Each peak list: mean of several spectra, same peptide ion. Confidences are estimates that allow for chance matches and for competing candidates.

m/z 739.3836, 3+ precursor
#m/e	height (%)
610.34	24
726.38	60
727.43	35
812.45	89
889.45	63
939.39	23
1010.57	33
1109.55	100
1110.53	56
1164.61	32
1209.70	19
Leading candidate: VALAGAQDYYGVVPDLTC[+57.0215]L[+6.0201]GK - probable
Theoretical neutral mass: 2215.1290 Da | Intensity explained: 81% | Protein match: Glutamate-1-semialdehyde 2,1-aminomutase (hemL, P23893) | Position in protein: 245-265 | Taxon: Escherichia coli | Order not fixed by the main ion series: V1-D8, V12-P14, D15-K21
Labelled peaks: 812.45 y7 | 1164.61 y11 | 726.38 b8 | 889.45 b9 | 1109.55 b11 | 727.43 b8+i | 1110.53 b11+i

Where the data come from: Sampled organism(s): Escherichia coli. Precursors were fragmented using HCD. Fragment masses are of low resolution, good to about 0.5 m/z.